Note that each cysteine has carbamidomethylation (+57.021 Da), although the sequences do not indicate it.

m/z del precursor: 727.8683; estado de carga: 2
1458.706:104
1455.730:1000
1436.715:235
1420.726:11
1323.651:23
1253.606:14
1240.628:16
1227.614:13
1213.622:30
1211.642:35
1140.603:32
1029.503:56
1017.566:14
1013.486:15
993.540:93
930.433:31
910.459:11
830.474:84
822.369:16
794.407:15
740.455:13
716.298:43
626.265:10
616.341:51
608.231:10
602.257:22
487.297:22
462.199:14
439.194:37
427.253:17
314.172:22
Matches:
  QDAFYK[hydroxyisobutyryl]EQLAR: 90%
Mods: hydroxyisobutyrylation on K6
Molecular formula: C65H99N17O21
Precursor error: +1.3 ppm
Share of listed intensity explained: 17%
Bonds covered: 6 of 10
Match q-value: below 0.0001
Source protein: MICOS complex subunit Mic19 (Chchd3, Q9CRB9)
Position in protein: 137-147
Taxon: Mus musculus
Observed mass: 1453.722 Da
Peak identities:
462.20: b4
487.30: y4
608.23: b5-17
616.34: y5
822.37: b6-17
830.47: y6
993.54: y7
1140.60: y8
1211.64: y9

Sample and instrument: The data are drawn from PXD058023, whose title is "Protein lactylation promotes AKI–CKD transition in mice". organism=Mus musculus. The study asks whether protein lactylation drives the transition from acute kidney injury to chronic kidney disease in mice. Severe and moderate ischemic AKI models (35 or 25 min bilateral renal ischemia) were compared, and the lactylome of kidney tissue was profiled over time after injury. Sample details: material: kidney. Protease used: trypsin. The mass spectrometer used for acquisition was timsTOF Pro. Note that fragments of known charge are reported as if singly charged.